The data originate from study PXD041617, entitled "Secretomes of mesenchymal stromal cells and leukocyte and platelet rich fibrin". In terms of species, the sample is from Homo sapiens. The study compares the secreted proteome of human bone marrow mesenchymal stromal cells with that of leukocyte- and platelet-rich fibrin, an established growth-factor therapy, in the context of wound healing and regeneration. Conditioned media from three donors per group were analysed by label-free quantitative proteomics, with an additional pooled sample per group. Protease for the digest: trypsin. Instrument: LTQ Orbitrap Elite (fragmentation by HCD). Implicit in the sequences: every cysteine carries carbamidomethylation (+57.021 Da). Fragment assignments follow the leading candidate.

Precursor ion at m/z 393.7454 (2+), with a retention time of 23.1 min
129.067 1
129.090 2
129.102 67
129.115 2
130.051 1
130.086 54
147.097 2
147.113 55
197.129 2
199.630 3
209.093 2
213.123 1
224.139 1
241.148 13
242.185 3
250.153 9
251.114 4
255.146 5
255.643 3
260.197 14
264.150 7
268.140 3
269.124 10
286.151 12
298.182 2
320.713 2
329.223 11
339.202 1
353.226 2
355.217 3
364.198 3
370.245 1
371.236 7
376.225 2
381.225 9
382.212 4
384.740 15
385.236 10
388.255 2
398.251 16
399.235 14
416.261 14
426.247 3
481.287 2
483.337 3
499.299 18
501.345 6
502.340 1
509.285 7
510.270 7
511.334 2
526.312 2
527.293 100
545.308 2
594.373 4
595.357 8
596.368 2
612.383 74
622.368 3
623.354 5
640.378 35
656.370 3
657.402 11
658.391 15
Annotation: y1 +K = 147.113; y2 +L = 260.197; y4 +GA = 388.255; y6++ +RL = 329.223; b2 +ER = 286.151; b3 +L = 399.235; b5 +GA = 527.293; b5++ = 264.150; b6 +L = 640.378; y1-H2O = 129.102; y1-NH3 = 130.086; y2-H2O = 242.185; y4-H2O = 370.245; y6-NH3++ = 320.713; b2-H2O = 268.140; b2-NH3 = 269.124; b3-H2O = 381.225; b3-NH3 = 382.212; b5-H2O = 509.285; b5-NH3 = 510.270; b5-H2O++ = 255.146; b6-H2O = 622.368; b6-NH3 = 623.354; a3 = 371.236; a5 = 499.299; a6 = 612.383; prec-H2O++ = 384.740; prec-NH3++ = 385.236; int(GA) = 129.067; int(RLGA) = 398.251; immonium R = 129.115
First choice: ERLGALK
Confidence: low, 50%
Alternative assignments: ERIGAIK [low, 50%]
Observed mass: 785.476 Da